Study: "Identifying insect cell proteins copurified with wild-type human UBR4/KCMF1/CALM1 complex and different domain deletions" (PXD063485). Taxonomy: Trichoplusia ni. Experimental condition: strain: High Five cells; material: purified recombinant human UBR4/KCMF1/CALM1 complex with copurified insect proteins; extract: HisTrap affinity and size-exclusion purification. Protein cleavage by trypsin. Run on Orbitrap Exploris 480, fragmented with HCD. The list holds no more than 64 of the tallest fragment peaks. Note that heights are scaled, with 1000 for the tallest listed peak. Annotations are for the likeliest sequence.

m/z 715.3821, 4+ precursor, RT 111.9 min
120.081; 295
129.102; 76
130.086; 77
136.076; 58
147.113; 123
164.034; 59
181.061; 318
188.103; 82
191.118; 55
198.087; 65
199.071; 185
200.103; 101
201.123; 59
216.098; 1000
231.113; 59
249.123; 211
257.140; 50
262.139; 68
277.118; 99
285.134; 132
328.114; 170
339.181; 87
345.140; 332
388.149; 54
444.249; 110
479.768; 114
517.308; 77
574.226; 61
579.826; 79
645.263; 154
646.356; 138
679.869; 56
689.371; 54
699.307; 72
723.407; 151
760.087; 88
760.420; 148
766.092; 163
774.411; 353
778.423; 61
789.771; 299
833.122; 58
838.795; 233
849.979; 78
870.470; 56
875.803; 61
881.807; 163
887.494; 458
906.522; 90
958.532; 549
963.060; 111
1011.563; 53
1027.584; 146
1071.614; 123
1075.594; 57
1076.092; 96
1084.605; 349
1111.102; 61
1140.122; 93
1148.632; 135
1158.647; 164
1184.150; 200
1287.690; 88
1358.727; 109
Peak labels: y1 +K (147.113) | y2 +D (262.139) | y4 +RV (517.308) | y5 +E (646.356) | y6 +Q (774.411) | y7 +L (887.494) | y7++ (444.249) | y8 +A (958.532) | y8++ (479.768) | y9 +L (1071.614) | y10 +S (1158.647) | y10++ (579.826) | y11 +E (1287.690) | y12 +A (1358.727) | y12++ (679.869) | y15++ +RLA (849.979) | y16++ +I (906.522) | y17++ +I (963.060) | y18++ +E (1027.584) | y19++ +N (1084.605) | y19+++ (723.407) | y20++ +Q (1148.632) | y20+++ (766.092) | y21++ +A (1184.150) | y21+++ (789.771) | y22+++ +F (838.795) | y23+++ +E (881.807) | b2 +SQ (216.098) | b3 +E (345.140) | y1-H2O (129.102) | y1-NH3 (130.086) | y7-NH3 (870.470) | y19-H2O++ (1075.594) | y19-NH3++ (1076.092) | y20-NH3++ (1140.122) | b2-H2O (198.087) | b2-NH3 (199.071) | b3-NH3 (328.114) | a2 (188.103) | int(AQ) (200.103) | int(SL) (201.123) | int(EF-CO) (249.123) | int(EF) (277.118) | imm. F (120.081)
Peptide: SQEFAQNEIIRLAAESLALQERVDK
Confidence: 99%
Share of listed intensity explained: 82% | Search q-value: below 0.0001 | From protein: Unconventional myosin-Va isoform X1 (LOC113499869, A0A7E5W6V9) | Taxon: Trichoplusia ni | Stretches of unproven order: S1-Q2, R11-A13, R22-V23